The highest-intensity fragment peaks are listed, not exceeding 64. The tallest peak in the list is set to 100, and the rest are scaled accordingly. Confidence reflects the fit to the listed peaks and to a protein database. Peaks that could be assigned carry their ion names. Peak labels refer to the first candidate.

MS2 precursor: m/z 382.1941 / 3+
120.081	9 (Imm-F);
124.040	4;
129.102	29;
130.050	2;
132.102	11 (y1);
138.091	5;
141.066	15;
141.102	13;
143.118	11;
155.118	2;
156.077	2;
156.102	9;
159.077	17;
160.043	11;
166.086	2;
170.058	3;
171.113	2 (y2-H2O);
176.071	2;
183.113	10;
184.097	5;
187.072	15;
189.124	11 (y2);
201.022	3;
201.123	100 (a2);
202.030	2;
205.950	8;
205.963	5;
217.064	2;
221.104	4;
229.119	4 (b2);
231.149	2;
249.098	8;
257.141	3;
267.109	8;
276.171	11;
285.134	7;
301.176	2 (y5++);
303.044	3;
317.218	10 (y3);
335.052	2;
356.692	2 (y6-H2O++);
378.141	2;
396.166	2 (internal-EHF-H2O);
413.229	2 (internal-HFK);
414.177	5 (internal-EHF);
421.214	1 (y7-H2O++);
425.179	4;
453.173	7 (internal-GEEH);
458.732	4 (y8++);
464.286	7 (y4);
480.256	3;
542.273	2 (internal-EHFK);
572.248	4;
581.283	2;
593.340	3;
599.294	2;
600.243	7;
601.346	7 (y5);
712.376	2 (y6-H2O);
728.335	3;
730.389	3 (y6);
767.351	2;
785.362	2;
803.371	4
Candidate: DLGEEHFKGL
Est. probability: 99%
Mods: none | Formula: C51H77N13O17 | Calculated monoisotopic mass: 1143.5560 Da | Mass error: +3.9 ppm | Bonds covered: 7 of 9 | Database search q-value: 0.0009 | Protein: Albumin (ALB, P02769) | Location: 37-46 | Measured neutral mass: 1143.560 Da | Termini: one end was not made by the enzyme

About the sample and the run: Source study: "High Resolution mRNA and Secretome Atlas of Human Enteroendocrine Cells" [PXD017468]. The sample was prepared from Homo sapiens. Sample conditions: material: organoid conditioned medium; treatment: forskolin; dose: 10 µM; time: 24 h secretion after 5 days differentiation; extract: 10 kDa filtrate, endogenous peptides. Peptides were produced with trypsin as the protease. Fragment spectra were generated by HCD and measured on Q Exactive HF.